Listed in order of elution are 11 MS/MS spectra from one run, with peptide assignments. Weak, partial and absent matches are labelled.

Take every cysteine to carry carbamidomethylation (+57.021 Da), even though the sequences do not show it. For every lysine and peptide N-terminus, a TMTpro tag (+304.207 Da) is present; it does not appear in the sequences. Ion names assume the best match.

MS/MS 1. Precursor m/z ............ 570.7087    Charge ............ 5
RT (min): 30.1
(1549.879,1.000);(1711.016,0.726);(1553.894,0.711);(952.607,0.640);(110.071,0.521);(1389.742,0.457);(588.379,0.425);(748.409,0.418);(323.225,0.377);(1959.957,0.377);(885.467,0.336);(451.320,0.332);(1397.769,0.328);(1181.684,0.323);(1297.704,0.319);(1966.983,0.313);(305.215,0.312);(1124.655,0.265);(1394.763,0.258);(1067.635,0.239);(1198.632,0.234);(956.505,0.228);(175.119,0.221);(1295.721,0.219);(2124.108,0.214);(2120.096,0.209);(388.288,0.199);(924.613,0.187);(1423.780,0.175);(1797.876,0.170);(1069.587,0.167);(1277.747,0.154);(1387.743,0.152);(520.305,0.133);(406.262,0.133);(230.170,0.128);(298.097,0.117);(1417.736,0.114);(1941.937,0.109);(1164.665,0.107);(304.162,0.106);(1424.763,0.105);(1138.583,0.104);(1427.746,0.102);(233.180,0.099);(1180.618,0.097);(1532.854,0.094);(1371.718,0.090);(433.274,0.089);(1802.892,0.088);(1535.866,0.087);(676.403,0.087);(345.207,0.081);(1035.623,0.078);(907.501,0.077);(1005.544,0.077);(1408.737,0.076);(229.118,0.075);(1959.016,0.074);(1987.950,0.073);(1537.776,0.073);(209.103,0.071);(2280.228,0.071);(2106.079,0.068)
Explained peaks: 451.32: y1 +K | 588.38: y2 +H | 748.41: y3 +C | 885.47: y4 +H | 956.51: y5 +A | 1069.59: y6 +I | 1198.63: y7 +E | 1297.70: y8 +V | 406.26: b1 +T | 520.31: b2 +N | 952.61: b3 +K | 1067.64: b4 +N[Deamidated] | 1124.66: b5 +G | 1181.68: b6 +G | 1295.72: b7 +N | 1423.78: b8 +Q | 1180.62: y7-H2O | 1408.74: y9-H2O | 1537.78: y10-NH3 | 924.61: a3 | 209.10: AH internal | 229.12: EV internal | 298.10: HC internal | 110.07: immonium H | 305.22: intact tag
Assignment: TNKN[Deamidated]GGNQEVEIAHCHK [almost certain, 98%]
Elemental formula: C102[13C]21H200N30[15N]6O38S
Source protein: cAMP-dependent protein kinase type II-alpha regulatory subunit (Prkar2a, P12368)
Protein positions: 313-329
Residues whose order the peaks leave open: none

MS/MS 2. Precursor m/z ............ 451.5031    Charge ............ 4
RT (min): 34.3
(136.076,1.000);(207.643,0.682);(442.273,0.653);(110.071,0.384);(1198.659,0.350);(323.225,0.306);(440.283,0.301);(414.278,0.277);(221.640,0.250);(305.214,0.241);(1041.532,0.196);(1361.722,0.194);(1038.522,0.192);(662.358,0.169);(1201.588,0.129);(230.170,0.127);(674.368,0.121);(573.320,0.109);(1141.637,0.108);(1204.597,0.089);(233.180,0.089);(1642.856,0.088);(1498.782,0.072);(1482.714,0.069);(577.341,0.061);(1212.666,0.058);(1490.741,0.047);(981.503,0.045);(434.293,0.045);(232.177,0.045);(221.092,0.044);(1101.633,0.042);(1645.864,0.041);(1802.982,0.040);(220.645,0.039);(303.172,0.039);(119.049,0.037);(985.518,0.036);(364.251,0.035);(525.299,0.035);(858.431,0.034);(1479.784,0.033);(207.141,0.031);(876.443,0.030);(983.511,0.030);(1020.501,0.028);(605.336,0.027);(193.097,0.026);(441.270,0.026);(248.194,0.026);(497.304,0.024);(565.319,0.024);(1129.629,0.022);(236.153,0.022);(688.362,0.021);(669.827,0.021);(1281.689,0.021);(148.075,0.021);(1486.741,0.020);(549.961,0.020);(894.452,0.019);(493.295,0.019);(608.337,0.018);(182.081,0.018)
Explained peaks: no ion series assigned
Assignment: unidentified

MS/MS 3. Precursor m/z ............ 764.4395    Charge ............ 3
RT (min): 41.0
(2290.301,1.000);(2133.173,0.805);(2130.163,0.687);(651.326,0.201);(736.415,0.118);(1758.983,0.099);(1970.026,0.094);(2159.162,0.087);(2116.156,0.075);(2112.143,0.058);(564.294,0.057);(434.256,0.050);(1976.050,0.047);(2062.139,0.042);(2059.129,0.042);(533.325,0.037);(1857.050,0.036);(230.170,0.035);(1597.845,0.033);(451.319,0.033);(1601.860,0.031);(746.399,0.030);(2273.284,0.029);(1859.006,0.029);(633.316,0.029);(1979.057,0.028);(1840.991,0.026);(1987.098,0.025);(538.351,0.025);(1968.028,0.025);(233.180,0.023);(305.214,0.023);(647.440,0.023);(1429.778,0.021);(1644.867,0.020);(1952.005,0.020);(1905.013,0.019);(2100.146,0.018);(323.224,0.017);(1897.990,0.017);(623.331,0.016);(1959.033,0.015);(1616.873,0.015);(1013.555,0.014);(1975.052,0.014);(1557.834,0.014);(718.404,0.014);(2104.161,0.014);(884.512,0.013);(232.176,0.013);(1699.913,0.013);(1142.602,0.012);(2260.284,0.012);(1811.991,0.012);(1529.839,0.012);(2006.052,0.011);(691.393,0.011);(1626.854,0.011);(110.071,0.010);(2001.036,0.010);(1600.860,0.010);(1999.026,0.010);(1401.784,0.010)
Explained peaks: 451.32: y1 +K | 647.44: y3 +PV | 1013.56: y6 +E[Cation:Na]QS | 1142.60: y7 +E | 1758.98: y10 +PSK | 434.26: b1 +E | 533.33: b2 +V | 1429.78: b7 | 1557.83: b8 +Q | 1644.87: b9 +S | 1840.99: b11 +PV | 1626.85: b9-H2O | 1401.78: a7 | 1529.84: a8 | 1616.87: a9 | 305.21: intact tag
Assignment: EVPSKEEQSPVK plus a sodium ion in place of a proton (+21.982 Da), site not determined [about even, 40%]

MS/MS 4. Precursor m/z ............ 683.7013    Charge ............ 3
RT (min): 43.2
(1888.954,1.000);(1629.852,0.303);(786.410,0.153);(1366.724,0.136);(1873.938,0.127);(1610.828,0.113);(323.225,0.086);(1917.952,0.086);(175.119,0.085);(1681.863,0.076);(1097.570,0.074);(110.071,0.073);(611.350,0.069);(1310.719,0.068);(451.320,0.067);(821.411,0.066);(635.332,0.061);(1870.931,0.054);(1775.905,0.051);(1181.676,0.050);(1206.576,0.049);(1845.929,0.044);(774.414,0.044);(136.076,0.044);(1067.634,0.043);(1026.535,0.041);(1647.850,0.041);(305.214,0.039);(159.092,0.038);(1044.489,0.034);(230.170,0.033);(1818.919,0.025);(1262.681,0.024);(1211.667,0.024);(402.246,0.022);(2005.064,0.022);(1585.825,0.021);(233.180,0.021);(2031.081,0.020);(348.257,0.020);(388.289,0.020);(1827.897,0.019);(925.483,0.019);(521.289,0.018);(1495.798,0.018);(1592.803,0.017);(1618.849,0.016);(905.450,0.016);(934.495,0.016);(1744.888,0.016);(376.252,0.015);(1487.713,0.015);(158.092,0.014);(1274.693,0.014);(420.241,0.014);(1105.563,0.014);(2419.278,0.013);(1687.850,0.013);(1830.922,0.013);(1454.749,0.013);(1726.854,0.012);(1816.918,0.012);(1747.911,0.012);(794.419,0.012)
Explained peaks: 175.12: y1 +R | 402.25: y3 +QV | 786.41: y7 | 420.24: b1 +D | 635.33: b4 +GTG | 821.41: b5 +W | 934.50: b6 +I | 1262.68: b9 +ATR | 158.09: y1-NH3 | 925.48: y8-NH3 | 1026.54: y9-NH3 | 1097.57: y10-NH3 | 1610.83: y15-H2O | 159.09: immonium W | 305.21: intact tag
Assignment: DGTGWIATRPASEQVR as its M+1 isotope [highly likely, 90%]
Elemental formula: C82[13C]7H143N25[15N]2O28
Source protein: Immunoglobulin superfamily member 1 (Igsf1, Q925N6)
Protein positions: 611-626
Residues whose order the peaks leave open: G2-G4, A7-R9, P10-E13, Q14-V15

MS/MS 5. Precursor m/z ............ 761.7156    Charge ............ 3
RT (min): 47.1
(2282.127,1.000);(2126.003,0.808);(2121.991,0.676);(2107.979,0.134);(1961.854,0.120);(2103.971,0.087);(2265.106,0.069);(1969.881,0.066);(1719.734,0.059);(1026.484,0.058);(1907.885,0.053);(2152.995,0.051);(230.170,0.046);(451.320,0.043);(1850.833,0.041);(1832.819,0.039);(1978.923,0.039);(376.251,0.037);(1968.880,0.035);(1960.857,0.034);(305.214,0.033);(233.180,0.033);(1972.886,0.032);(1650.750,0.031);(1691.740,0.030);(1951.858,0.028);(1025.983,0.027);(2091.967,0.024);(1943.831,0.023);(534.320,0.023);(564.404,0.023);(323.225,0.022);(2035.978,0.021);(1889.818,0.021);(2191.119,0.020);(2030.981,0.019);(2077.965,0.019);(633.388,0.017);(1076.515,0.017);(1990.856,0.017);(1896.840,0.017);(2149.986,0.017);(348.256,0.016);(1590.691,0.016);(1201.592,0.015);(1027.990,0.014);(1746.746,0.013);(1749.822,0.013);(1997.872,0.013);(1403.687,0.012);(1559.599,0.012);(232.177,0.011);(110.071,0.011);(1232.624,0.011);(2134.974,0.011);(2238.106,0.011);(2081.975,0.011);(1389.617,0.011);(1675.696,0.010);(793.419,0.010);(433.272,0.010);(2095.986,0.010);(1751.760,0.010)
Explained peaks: no ion series assigned
Assignment: not identified

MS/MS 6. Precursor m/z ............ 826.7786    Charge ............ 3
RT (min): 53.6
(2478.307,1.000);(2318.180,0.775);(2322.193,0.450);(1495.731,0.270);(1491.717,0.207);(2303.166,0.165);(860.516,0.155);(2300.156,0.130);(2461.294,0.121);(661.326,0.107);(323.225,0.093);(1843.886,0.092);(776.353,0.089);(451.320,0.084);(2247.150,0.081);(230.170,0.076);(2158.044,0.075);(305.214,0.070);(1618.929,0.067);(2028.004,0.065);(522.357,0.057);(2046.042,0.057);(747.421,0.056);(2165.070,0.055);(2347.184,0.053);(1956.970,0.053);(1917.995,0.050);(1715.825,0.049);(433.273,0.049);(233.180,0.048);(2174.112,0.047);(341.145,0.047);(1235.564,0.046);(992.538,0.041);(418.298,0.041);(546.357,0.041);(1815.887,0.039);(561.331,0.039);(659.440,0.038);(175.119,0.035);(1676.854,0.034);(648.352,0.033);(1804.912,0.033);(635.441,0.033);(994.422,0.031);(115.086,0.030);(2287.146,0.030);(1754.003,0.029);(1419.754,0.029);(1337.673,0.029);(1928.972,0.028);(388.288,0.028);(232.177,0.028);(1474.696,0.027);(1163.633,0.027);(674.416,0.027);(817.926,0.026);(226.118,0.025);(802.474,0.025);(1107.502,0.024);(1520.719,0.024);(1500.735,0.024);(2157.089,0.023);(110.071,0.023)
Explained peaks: 451.32: y1 +K | 522.36: y2 +A | 635.44: y3 +L | 1676.85: y11 | 1804.91: y12 +Q | 1918.00: y13 +L | 2046.04: y14 +Q | 433.27: b1 +Q | 561.33: b2 +Q | 674.42: b3 +L | 802.47: b4 +Q | 1337.67: b8 | 1500.74: b9 +Y | 1715.83: b11 +TN | 1843.89: b12 +Q | 1956.97: b13 +L | 2028.00: b14 +A | 860.52: y5-NH3 | 1815.89: a12 | 1928.97: a13 | 2478.31: p | 305.21: intact tag
Assignment: QQLQQEQQYTNQLAK, carrying a sodium ion in place of a proton (+21.982 Da) at an undetermined site [highly likely, 90%]
Source protein: Syntaxin-7 (Stx7, O70257)
Protein positions: 50-64

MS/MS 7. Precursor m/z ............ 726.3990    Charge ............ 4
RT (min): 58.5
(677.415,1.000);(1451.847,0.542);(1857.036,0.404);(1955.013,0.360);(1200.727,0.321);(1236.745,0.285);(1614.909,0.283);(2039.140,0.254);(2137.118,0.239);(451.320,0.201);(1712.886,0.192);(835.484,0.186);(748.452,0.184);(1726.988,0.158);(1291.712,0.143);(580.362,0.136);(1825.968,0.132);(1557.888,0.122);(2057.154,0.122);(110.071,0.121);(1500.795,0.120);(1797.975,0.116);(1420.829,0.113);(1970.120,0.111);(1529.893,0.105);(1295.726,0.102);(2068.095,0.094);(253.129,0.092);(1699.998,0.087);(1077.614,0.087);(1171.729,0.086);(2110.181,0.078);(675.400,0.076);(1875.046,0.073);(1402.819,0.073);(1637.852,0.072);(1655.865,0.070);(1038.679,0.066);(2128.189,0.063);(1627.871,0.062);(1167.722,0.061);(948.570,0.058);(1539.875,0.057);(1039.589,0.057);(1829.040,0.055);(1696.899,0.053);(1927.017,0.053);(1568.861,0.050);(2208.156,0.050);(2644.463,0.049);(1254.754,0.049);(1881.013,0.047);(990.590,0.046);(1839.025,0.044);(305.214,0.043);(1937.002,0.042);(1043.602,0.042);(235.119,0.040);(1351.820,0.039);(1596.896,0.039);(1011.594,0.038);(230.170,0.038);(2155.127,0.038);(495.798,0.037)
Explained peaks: 451.32: y1 +K | 580.36: y2 +E | 677.42: y3 +P | 748.45: y4 +A | 835.48: y5 +S | 948.57: y6 +L | 1077.61: y7 +E | 1568.86: y12 | 1038.68: b4 | 1167.72: b5 +E | 1655.87: b9 | 1712.89: b10 +G | 1825.97: b11 +L | 1955.01: b12 +E | 2068.10: b13 +L | 2155.13: b14 +S | 1236.75: b6-H3PO4 | 1420.83: b8-H3PO4 | 1500.80: b8-H2O | 1557.89: b9-H3PO4 | 1637.85: b9-H2O | 1614.91: b10-H3PO4 | 1857.04: b12-H3PO4 | 1937.00: b12-H2O | 1970.12: b13-H3PO4 | 2057.15: b14-H3PO4 | 2137.12: b14-H2O | 2128.19: b15-H3PO4 | 2208.16: b15-H2O | 1627.87: a9 | 1797.98: a11 | 1927.02: a12 | 110.07: immonium H | 305.21: intact tag
Assignment: TLSKES[Phospho]PSHGLELSAPEK [highly likely, 85%] or TLSKESPS[Phospho]HGLELSAPEK [less likely, 15%]
The doubt is over which residue is modified.
Elemental formula: C106[13C]21H212N25[15N]6O42P
Source protein: Long-chain-fatty-acid--CoA ligase ACSBG1 (Acsbg1, Q924N5)
Protein positions: 48-65
Residues whose order the peaks leave open: T1-K4, P7-H9

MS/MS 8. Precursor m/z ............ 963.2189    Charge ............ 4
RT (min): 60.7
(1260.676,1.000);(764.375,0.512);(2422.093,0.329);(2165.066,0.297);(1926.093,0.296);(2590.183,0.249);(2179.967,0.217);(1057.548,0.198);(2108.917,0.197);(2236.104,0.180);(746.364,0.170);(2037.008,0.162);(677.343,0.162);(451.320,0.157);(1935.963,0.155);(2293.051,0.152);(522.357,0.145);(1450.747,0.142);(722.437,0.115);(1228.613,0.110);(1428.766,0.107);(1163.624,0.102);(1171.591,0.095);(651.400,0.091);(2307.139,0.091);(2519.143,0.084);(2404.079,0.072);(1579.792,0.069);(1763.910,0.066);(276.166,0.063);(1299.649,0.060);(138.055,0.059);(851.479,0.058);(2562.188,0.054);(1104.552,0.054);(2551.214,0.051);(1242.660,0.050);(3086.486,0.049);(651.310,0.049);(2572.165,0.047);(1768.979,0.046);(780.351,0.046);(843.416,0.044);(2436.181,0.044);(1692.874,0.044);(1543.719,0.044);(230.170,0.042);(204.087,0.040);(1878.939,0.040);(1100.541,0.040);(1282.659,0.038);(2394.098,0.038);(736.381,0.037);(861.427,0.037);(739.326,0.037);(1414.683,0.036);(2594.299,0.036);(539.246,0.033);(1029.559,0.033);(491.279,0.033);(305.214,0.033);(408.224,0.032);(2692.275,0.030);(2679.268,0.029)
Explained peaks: 451.32: y1 +K | 522.36: y2 +A | 651.40: y3 +E | 722.44: y4 +A | 851.48: y5 +E | 1163.62: y8 +PSQ | 1260.68: y9 +P | 1428.77: y11 +PA | 1579.79: y12 +E[Cation:Na] | 1692.87: y13 +I | 1763.91: y14 +A | 1878.94: y15 +D | 1935.96: y16 +G | 2037.01: y17 +T | 2165.07: y19 +GA | 2236.10: y20 +A | 2307.14: y21 +A | 2436.18: y22 +E | 2551.21: y23 +D | 2679.27: y25 +GA | 3086.49: y29 | 491.28: b2 +GE | 677.34: b4 +GE | 764.38: b5 +S | 861.43: b6 +P | 1057.55: b8 +PV | 1171.59: b9 +N | 1228.61: b10 +G | 1299.65: b11 +A | 1414.68: b12 +D | 1543.72: b13 +E | 2422.09: b23 | 2519.14: b24 +P | 2590.18: b25 +A | 1242.66: y9-H2O | 746.36: b5-H2O | 843.42: b6-H2O | 2404.08: b23-H2O | 2572.17: b25-H2O | 736.38: a5 | 1029.56: a8 | 2394.10: a23 | 2562.19: a25 | 408.22: PPVN internal | 539.25: PPSQE internal | 305.21: intact tag
Assignment: GEGESPPVNGADEAAGATGDAIEPAPPSQEAEAK + a sodium ion in place of a proton (+21.982 Da) (site open) [highly likely, 90%]
Source protein: MARCKS-related protein (Marcksl1, Q9EPH2)
Protein positions: 44-77

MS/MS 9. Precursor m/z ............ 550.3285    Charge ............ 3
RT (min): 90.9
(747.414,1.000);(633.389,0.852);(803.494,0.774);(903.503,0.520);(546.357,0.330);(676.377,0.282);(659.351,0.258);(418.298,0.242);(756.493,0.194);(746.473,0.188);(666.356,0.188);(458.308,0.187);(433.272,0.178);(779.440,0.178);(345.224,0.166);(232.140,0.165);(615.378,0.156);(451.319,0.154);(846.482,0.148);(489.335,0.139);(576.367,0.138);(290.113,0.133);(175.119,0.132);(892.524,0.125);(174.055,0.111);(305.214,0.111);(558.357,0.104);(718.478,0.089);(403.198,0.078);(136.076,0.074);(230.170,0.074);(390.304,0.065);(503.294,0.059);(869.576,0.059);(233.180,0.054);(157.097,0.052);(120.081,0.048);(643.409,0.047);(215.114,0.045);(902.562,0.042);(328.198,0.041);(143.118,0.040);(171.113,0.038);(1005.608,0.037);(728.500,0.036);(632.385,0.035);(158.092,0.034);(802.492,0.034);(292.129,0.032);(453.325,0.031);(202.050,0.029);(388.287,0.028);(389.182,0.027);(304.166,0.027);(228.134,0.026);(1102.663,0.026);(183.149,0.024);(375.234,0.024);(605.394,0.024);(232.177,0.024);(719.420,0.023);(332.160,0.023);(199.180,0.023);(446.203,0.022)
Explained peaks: 175.12: y1 +R | 232.14: y2 +G | 345.22: y3 +I | 458.31: y4 +I | 676.38: y5 +W[Dioxidation] | 747.41: y6 +A | 846.48: y7 +V | 903.50: y8 +G | 418.30: b1 +I | 489.34: b2 +A | 576.37: b3 +S | 633.39: b4 +G | 746.47: b5 +L | 803.49: b6 +G | 902.56: b7 +V | 158.09: y1-NH3 | 215.11: y2-NH3 | 328.20: y3-NH3 | 659.35: y5-NH3 | 558.36: b3-H2O | 615.38: b4-H2O | 390.30: a1 | 605.39: a4 | 718.48: a5 | 143.12: GL-CO internal | 157.10: GV internal | 171.11: GL internal | 228.13: GLG internal | 290.11: AW[Dioxidation] internal | 304.17: W[Dioxidation]I-CO internal | 332.16: W[Dioxidation]I internal | 389.18: VAW[Dioxidation] internal | 403.20: AW[Dioxidation]I internal | 446.20: GVAW[Dioxidation] internal | 305.21: intact tag
Assignment: IASGLGVAW[Dioxidation]IIGR [highly likely, 90%]
Elemental formula: C69[13C]7H126N18[15N]2O20
Residues whose order the peaks leave open: none

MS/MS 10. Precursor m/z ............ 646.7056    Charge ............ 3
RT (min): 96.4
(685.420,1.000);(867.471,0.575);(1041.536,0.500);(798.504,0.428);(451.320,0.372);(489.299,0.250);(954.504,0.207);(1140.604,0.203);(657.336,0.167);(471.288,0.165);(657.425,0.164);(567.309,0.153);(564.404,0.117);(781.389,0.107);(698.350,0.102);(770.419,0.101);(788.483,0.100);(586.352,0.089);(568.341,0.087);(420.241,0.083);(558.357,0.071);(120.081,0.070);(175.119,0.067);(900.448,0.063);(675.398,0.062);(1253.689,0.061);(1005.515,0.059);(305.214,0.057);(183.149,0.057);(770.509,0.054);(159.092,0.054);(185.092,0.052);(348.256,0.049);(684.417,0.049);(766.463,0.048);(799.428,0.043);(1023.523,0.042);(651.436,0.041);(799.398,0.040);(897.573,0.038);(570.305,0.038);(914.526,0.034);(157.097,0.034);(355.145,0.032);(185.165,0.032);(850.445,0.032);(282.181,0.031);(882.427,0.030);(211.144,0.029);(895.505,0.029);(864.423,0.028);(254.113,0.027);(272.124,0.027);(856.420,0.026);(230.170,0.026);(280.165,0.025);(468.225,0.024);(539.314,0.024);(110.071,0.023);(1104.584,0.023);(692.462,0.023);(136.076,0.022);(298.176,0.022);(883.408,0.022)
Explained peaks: 175.12: y1 +R | 570.31: y4 +TFF | 657.34: y5 +S | 770.42: y6 +L | 867.47: y7 +P | 954.50: y8 +S | 1041.54: y9 +S | 1140.60: y10 +V | 1253.69: y11 +I | 489.30: b2 +PS | 586.35: b3 +P | 685.42: b4 +V | 798.50: b5 +I | 897.57: b6 +V | 850.45: y7-NH3 | 1023.52: y9-H2O | 471.29: b2-H2O | 568.34: b3-H2O | 558.36: a3 | 657.43: a4 | 770.51: a5 | 157.10: SP-CO internal | 183.15: PL-CO internal | 185.09: SP internal | 211.14: PL internal | 254.11: SSP-H2O internal | 272.12: SSP internal | 280.17: SPL-H2O internal | 298.18: SPL internal | 120.08: immonium F | 305.21: intact tag
Assignment: PSPVIVSSPLSTFFR [almost certain, 99%]
Elemental formula: C85[13C]7H145N19[15N]2O24
Source protein: Teneurin transmembrane protein 3 (Tenm3, A0ABK0M886)
Protein positions: 976-990
Residues whose order the peaks leave open: P1-S2, T12-F14

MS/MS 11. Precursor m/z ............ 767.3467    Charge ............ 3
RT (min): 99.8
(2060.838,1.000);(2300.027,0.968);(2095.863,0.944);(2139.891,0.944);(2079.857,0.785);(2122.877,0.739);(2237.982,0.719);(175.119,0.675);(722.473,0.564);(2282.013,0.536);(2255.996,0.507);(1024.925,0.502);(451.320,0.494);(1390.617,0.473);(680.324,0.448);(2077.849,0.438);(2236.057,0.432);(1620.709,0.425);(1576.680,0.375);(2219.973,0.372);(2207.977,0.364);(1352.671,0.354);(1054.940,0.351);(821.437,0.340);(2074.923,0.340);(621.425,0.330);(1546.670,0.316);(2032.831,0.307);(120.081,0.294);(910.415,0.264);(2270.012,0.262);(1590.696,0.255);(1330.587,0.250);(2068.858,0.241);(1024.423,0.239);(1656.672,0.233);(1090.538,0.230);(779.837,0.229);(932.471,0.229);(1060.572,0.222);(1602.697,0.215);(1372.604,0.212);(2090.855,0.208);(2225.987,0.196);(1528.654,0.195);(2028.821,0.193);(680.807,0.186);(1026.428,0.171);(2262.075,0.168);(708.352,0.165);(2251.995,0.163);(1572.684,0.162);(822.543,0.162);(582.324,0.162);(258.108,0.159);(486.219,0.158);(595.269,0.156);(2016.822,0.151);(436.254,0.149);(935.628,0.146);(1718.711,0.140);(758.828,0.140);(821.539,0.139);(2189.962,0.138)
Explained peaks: 175.12: y1 +R | 595.27: y5 | 708.35: y6 +L | 821.44: y7 +L | 1352.67: y12 | 1620.71: y14 +TE[Cation:Ca] | 436.25: b1 +M | 680.32: b3 +ED | 932.47: y8-H2O | 1090.54: y10-H2O | 1602.70: y14-H2O | 1718.71: y15-NH3 | 2300.03: p | 120.08: immonium F
Assignment: MEDTEPFSAELLSAMMR with a calcium ion in place of two protons (+37.947 Da); the site is not settled [about even, 40%]

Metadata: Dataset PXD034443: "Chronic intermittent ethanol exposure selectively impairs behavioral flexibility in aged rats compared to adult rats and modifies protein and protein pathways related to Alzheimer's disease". The sample is from Rattus norvegicus. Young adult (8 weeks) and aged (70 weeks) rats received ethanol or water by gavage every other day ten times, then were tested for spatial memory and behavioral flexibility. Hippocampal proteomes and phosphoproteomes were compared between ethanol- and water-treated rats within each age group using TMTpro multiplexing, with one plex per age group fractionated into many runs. Conditions of this sample: material: hippocampus; time: aged (70 weeks old at start); tmt mix: ethanol gavage and water gavage rats; fraction: 24. Proteolysis was carried out with trypsin. Instrument: Q Exactive HF.